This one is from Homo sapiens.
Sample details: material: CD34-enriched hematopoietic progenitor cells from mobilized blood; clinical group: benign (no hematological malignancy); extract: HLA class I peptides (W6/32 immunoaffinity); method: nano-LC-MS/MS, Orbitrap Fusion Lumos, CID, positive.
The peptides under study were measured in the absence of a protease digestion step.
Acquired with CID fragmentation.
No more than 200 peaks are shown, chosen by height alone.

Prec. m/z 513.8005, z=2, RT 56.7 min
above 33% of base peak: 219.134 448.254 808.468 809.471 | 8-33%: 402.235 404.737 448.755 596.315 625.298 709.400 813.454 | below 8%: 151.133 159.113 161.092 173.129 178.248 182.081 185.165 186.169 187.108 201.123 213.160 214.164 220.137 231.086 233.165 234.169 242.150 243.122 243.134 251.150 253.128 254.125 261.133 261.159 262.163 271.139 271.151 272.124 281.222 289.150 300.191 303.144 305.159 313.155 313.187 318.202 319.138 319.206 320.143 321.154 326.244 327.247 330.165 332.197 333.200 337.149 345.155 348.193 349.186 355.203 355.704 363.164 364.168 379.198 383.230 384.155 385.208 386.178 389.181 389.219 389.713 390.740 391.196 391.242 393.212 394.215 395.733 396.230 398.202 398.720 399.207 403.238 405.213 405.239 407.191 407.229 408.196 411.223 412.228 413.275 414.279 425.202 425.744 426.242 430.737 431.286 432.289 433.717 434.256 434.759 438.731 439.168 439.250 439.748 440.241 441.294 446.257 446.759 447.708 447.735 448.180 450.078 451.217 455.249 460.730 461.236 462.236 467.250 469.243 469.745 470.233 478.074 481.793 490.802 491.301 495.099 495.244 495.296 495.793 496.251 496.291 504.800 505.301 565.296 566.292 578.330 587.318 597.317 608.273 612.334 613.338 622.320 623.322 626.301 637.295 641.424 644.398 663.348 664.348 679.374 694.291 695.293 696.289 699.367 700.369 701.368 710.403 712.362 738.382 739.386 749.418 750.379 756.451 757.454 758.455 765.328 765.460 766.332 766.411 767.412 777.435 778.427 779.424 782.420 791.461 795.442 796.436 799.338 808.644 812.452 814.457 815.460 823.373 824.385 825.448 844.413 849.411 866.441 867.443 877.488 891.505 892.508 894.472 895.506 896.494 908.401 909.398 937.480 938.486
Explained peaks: y2 219.134; y3 318.202; y4 431.286; y6 641.424; y7 756.451; b2 271.151; b3 386.178; b5 596.315; b6 709.400; b6 2+ 355.203; b7 808.468; b7 2+ 404.737; b8 895.506; b8 2+ 448.254; y2-H2O 201.123; y3-H2O 300.191; y4-H2O 413.275; b2-NH3 254.125; b7-H2O 2+ 395.733; b8-H2O 877.488; b8-H2O 2+ 439.250; p-H2O 2+ 504.800; int VS-CO 159.113; int LV-CO 185.165; int VS 187.108; int LV 213.160; int ILV 326.244; int LV-CO isotope 186.169; int LV isotope 214.164; y2 isotope 220.137; y3 isotope 319.206; b6 2+ isotope 355.704; b7 2+ isotope 405.239; y4-H2O isotope 414.279; y4 isotope 432.289; b8-H2O 2+ isotope 439.748; b8 2+ isotope 448.755; p-H2O 2+ isotope 505.301; b5 isotope 597.317; b6 isotope 710.403; y7 isotope 757.454; b7 isotope 809.471
Proposed sequence: NRDPILVSL
Reliability: near certain
Modified residues: none; Formula: C45H79N13O14; Precursor mass error: -0.5 ppm; Cleavages seen: 6 of 8; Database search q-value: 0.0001; From protein: Coronin-2A (CORO2A, Q92828); Location: 389-397; Taxon: Homo sapiens; Measured neutral mass: 1025.586 Da
Another precursor seems to contribute: SLLSHVEQL (2+, m/z 513.28): y6 712.362; b7 766.411; y7 825.448; b8 894.472